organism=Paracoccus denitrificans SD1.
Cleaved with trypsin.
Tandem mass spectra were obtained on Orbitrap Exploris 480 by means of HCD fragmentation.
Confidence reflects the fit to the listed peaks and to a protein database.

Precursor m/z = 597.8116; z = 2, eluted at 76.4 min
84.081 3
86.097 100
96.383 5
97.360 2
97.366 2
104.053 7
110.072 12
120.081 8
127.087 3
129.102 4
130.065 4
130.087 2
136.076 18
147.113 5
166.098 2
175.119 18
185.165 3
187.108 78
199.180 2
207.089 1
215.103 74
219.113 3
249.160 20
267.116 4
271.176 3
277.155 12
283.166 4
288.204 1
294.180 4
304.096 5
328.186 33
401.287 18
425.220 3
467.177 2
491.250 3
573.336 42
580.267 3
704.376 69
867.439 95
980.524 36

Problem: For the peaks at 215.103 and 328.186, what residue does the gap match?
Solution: The observed gap, 113.083, agrees with the residue mass of leucine or isoleucine (L/I), 113.084.

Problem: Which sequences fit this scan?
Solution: DVIYMGDILR
Match confidence: 99%

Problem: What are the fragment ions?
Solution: y1 at 175.119 | y2 at 288.204 | y3 at 401.287 | y5 at 573.336 | y6 at 704.376 | y7 at 867.439 | y8 at 980.524 | b2 at 215.103 | b3 at 328.186 | b4 at 491.250 | y2-NH3 at 271.176 | y7-H2O 2+ at 425.220 | a2 at 187.108 | int. IY-CO at 249.160 | int. IY at 277.155 | int. MGD at 304.096 | immonium L/I at 86.097 | immonium M at 104.053 | immonium Y at 136.076